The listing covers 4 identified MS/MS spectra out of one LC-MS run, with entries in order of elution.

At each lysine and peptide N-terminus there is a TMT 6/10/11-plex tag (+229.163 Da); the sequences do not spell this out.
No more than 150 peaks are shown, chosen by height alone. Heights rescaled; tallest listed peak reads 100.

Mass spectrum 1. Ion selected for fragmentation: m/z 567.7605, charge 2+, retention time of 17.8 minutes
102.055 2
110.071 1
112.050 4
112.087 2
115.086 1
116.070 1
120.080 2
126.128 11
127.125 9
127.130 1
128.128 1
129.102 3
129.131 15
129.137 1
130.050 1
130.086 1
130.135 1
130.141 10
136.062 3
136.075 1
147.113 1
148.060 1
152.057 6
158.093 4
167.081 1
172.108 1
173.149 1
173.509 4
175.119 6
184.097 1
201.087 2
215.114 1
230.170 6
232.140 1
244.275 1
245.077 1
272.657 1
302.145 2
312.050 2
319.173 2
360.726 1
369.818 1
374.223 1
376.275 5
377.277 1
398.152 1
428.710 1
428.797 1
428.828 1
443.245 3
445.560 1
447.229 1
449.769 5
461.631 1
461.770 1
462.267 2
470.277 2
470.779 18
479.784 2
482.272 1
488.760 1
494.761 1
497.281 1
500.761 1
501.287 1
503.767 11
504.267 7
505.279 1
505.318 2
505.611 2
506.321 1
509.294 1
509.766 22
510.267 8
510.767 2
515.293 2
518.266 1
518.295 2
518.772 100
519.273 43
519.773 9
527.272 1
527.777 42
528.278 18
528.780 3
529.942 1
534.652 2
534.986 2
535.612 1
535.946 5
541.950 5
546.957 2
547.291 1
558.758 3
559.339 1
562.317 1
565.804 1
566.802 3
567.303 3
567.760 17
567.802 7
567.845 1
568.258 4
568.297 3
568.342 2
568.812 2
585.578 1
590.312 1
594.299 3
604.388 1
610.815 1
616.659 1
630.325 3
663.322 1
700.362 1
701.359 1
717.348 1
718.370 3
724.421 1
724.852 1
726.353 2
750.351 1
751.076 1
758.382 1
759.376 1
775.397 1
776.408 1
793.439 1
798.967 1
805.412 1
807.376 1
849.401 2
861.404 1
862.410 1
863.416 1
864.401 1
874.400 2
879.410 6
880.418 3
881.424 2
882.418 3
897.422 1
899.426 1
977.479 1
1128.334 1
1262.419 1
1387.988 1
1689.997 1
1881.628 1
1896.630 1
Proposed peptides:
1. GSS[Phospho]FQSGR (prob. 95%)
Elemental formula: C41[13C]4H73N13[15N]O18P | Matched intensity: 46% | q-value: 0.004
Labelled peaks: Imm-R-NH3 at 112.087 | Imm-F at 120.080 | tag reporter at 126.128 | tag reporter at 127.125 | tag reporter at 127.130 | tag reporter at 128.128 | tag reporter at 129.131 | tag reporter at 129.137 | tag reporter at 130.135 | tag reporter at 130.141 | y(1)-NH3 at 158.093 | y(1) at 175.119 | y(2)-NH3 at 215.114 | whole tag at 230.170 | y(2) at 232.140 | y(3)-NH3 at 302.145 | y(3) at 319.173 | b(2) at 374.223 | b(3)-H3PO4 at 443.245 | y(4) at 447.229 | precursor-H3PO4++ at 518.772 | precursor-H3PO4++ isotope at 519.273 | precursor-H3PO4++ 2nd isotope at 519.773 | precursor-H2O++ at 558.758 | precursor++ at 567.760 | precursor++ isotope at 568.258 | b(4)-H3PO4 at 590.312 | y(5) at 594.299 | y(6)-H3PO4 at 663.322 | b(5)-H3PO4 at 718.370 | y(7)-H3PO4 at 750.351

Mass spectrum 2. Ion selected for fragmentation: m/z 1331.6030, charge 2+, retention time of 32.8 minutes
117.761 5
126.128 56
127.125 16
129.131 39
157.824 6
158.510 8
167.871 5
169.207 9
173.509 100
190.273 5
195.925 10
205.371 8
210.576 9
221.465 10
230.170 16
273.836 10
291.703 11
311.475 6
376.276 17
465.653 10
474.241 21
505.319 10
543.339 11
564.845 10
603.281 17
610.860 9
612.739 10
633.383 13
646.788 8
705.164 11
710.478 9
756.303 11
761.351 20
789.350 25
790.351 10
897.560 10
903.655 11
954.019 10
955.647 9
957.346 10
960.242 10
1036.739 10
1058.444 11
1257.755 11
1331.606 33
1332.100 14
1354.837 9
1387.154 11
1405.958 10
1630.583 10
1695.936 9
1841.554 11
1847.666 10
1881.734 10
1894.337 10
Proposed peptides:
1. EDEGEPGDEGQLEDEGNQEK (prob. 90%)
Elemental formula: C102[13C]8H170N26[15N]2O48 | Matched intensity: 41% | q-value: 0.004
Labelled peaks: tag reporter at 126.128 | tag reporter at 127.125 | tag reporter at 129.131 | whole tag at 230.170 | y(1) at 376.276 | b(2) at 474.241 | y(2) at 505.319 | b(3) at 603.281 | y(3) at 633.383 | a(5) at 761.351 | b(5) at 789.350 | b(5) isotope at 790.351 | b(8) at 1058.444 | precursor++ at 1331.606 | precursor++ isotope at 1332.100

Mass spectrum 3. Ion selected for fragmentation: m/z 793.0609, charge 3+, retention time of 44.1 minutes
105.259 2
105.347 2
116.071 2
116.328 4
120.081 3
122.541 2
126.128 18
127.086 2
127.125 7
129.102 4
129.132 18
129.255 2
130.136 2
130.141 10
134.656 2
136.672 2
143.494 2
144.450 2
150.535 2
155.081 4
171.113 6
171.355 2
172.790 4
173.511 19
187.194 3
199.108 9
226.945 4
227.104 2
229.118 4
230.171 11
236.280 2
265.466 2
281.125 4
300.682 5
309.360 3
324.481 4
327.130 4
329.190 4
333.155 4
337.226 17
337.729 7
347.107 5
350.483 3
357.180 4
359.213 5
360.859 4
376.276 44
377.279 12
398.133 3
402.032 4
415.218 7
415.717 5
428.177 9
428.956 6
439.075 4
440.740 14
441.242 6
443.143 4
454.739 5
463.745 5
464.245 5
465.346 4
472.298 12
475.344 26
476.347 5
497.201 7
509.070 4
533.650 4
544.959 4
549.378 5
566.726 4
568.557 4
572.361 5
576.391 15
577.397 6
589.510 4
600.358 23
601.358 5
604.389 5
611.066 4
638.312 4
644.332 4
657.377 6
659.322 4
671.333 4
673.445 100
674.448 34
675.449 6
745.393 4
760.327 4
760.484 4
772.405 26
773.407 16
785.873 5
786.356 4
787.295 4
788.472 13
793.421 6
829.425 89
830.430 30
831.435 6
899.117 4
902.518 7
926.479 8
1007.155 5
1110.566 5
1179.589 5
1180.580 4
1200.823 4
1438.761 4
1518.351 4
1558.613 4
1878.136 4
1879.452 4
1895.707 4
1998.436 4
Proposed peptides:
1. ELQGDGPPSS[Phospho]PTNDPTVK (prob. 90%)
Elemental formula: C93[13C]8H164N23[15N]2O38P | Matched intensity: 67% | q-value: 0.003
Labelled peaks: tag reporter at 126.128 | int. GP-CO at 127.086 | tag reporter at 127.125 | tag reporter at 129.132 | tag reporter at 130.136 | tag reporter at 130.141 | int. GP at 155.081 | int. PT-CO at 171.113 | int. PT at 199.108 | whole tag at 230.171 | int. NDP at 327.130 | y(4)++ at 337.226 | y(4)++ isotope at 337.729 | b(1) at 359.213 | y(1) at 376.276 | y(1) isotope at 377.279 | int. PTND at 428.177 | b(2) at 472.298 | y(2) at 475.344 | y(2) isotope at 476.347 | a(3) at 572.361 | y(3) at 576.391 | y(3) isotope at 577.397 | b(3) at 600.358 | b(3) isotope at 601.358 | b(4) at 657.377 | y(4) at 673.445 | y(4) isotope at 674.448 | y(4) 2nd isotope at 675.449 | b(5) at 772.405 | b(5) isotope at 773.407 | y(5) at 788.472 | b(6) at 829.425 | b(6) isotope at 830.430 | b(6) 2nd isotope at 831.435 | y(6) at 902.518 | b(7) at 926.479 | b(9) at 1110.566 | b(10)-H3PO4 at 1179.589

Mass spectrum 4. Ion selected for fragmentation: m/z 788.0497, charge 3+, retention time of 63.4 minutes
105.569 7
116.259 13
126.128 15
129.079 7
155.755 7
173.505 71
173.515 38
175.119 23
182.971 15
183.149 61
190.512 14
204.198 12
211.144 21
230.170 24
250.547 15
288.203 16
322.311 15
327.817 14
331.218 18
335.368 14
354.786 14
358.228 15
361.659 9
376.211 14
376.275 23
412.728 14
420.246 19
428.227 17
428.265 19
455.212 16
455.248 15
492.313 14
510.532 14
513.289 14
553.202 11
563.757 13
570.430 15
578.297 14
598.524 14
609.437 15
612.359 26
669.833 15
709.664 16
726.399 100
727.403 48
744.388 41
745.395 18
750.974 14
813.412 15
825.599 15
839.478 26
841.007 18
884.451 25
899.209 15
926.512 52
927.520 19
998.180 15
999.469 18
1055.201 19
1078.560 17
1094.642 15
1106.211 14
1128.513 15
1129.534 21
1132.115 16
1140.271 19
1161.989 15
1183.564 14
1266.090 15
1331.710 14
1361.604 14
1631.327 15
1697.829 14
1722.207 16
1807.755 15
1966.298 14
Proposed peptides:
1. TPPSNLSPIEDAS[Phospho]PTEELR (prob. 99%)
Elemental formula: C95[13C]4H162N24[15N]O39P | Matched intensity: 37% | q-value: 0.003
Labelled peaks: tag reporter at 126.128 | y(1) at 175.119 | whole tag at 230.170 | y(2) at 288.203 | b(1) at 331.218 | b(2) at 428.265 | int. PIED at 455.212 | b(4) at 612.359 | y(12)-H3PO4++ at 669.833 | b(5) at 726.399 | b(5) isotope at 727.403 | y(6) at 744.388 | y(6) isotope at 745.395 | y(7)-H3PO4 at 813.412 | b(6) at 839.478 | y(8)-H3PO4 at 884.451 | b(7) at 926.512 | b(7) isotope at 927.520 | y(9)-H3PO4 at 999.469 | y(10)-H3PO4 at 1128.513

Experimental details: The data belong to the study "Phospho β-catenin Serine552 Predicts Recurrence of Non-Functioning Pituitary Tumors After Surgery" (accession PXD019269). Sample species: Homo sapiens. Sample details: material: pituitary tumour tissue; clinical group: non-functioning pituitary tumour; extract: TiO2 phosphopeptide enrichment; tmt channels: non-invasive/non-recurrent (126), invasive (127, 129), recurrent (130); fraction: bRPLC fraction 7. The sample was digested using trypsin. Recorded with HCD fragmentation (instrument: LTQ Orbitrap).